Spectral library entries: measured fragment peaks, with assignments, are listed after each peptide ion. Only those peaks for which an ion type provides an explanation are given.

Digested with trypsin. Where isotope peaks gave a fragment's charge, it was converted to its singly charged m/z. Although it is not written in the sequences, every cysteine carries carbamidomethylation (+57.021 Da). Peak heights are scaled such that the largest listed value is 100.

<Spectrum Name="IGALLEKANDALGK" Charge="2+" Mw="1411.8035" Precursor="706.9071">
<x>129.10 130.09 143.12 147.11 171.11 204.13 242.15 355.23 688.37 816.46 945.50 1058.59</x>
<ab>56 16 19 37 22 32 100 23 31 16 30 22</ab>
<assignment>"y1-H2O" "y1-NH3" "a2" "y1" "b2" "y2" "b3" "b4" "y7" "y8" "y9" "y10"</assignment>
</Spectrum>
Reliability: 0.99

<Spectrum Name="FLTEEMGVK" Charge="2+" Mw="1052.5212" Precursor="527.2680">
<x>102.05 120.08 129.10 130.09 147.11 215.14 231.10 233.16 246.18 261.16 303.20 360.14 434.24 563.28 692.33 793.37 888.45 906.46</x>
<ab>4 100 22 7 12 2 4 59 3 14 11 4 13 13 13 93 10 14</ab>
<assignment>"immonium E" "immonium F" "y1-H2O" "y1-NH3" "y1" "internal LT" "internal TE" "a2" "y2" "b2" "y3" "internal TEE" "y4" "y5" "y6" "y7" "y8-H2O" "y8"</assignment>
</Spectrum>
Reliability: 0.99

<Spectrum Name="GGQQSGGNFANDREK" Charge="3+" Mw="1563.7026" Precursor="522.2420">
<x>101.07 115.05 120.08 129.10 147.11 243.11 652.80 661.33 732.37 879.43 1050.50 1107.52 1194.55 1305.58</x>
<ab>50 43 38 38 26 30 24 54 66 31 17 60 100 75</ab>
<assignment>"immonium Q" "b2" "immonium F" "y1-H2O" "y1" "b3" "y12-H2O(2+)" "y5" "y6" "y7" "y9" "y10" "y11" "y12-NH3"</assignment>
</Spectrum>
Reliability: 0.99

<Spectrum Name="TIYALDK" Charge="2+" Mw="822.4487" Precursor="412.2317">
<x>129.10 130.09 136.08 147.11 187.14 262.14 375.22 609.32</x>
<ab>56 22 57 35 100 23 19 43</ab>
<assignment>"y1-H2O" "y1-NH3" "immonium Y" "y1" "a2" "y2" "y3" "y5"</assignment>
</Spectrum>
Reliability: 0.95

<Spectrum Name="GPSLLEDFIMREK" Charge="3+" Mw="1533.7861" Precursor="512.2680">
<x>120.08 127.09 129.10 155.08 563.30 676.38 823.44 938.47 1067.51 1180.59 1380.70</x>
<ab>92 100 38 55 84 63 52 60 68 79 40</ab>
<assignment>"immonium F" "a2" "y1-H2O" "b2" "y4" "y5" "y6" "y7" "y8" "y9" "y11"</assignment>
</Spectrum>
Reliability: 0.99